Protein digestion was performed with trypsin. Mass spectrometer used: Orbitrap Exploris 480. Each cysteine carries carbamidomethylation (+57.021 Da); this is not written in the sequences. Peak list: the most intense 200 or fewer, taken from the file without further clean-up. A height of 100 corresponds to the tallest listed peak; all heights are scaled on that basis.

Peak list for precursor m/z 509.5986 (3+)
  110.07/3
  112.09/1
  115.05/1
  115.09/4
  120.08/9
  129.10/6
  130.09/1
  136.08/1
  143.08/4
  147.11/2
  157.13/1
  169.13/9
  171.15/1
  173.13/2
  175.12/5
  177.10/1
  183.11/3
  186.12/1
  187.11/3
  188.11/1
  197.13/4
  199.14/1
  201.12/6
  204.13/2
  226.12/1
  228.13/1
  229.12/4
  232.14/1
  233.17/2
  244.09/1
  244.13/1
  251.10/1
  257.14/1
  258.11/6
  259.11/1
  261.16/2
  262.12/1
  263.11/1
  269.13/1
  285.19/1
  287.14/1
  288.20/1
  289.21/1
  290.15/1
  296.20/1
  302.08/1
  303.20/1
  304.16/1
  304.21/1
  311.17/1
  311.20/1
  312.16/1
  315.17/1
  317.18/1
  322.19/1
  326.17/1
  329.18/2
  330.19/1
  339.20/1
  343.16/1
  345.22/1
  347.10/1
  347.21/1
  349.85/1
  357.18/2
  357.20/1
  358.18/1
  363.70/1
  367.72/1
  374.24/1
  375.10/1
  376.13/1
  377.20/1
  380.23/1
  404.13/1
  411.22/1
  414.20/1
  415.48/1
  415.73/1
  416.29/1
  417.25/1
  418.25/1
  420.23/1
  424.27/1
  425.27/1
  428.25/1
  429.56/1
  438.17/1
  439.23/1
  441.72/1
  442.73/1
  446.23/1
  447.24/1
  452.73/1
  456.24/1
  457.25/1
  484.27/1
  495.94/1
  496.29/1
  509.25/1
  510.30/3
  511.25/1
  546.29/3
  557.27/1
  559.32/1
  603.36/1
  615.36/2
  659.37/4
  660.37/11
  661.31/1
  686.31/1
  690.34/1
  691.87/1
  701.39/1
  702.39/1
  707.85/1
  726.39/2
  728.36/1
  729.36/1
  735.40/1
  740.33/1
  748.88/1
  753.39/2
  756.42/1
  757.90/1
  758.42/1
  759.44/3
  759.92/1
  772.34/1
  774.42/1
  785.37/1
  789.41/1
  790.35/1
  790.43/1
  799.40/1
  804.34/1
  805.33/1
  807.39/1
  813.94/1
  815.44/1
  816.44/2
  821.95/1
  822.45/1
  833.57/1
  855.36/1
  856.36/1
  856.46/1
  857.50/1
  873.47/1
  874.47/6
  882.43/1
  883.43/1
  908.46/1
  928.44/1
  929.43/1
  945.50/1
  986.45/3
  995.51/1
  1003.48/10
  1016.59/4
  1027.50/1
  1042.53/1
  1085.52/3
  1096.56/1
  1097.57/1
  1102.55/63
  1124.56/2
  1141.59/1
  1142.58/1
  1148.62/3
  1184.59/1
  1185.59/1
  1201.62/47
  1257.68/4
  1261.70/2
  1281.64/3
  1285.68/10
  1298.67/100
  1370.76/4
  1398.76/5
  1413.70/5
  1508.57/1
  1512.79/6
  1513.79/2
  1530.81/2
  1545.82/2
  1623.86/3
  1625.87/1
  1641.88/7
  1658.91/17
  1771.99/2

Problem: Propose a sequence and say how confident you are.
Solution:
1. LDPVVGREDEIER (prob. 0.99)

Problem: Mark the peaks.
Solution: 112.09 immonium R-NH3; 169.13 PV-CO internal; 171.15 VV-CO internal; 175.12 y1; 197.13 PV internal; 199.14 VV internal; 201.12 a2; 229.12 b2; 287.14 y2-NH3; 296.20 PVV internal; 304.16 y2; 312.16 DPV internal; 326.17 b3; 411.22 DPVV internal; 417.25 y3; 418.25 y3 isotope; 546.29 y4; 661.31 y5; 772.34 y6-H2O; 790.35 y6; 986.45 y8-NH3; 1003.48 y8; 1085.52 y9-NH3; 1102.55 y9; 1184.59 y10-NH3; 1185.59 y10-NH3 isotope; 1201.62 y10; 1281.64 y11-NH3; 1298.67 y11; 1413.70 y12
Probable co-eluting peptide: AADVGADLVGK/2 at m/z 508.27, with 143.08 b2; 147.11 y1; 204.13 y2; 258.11 b3; 303.20 y3; 357.18 b4; 414.20 b5; 416.29 y4; 659.37 y7; 873.47 y9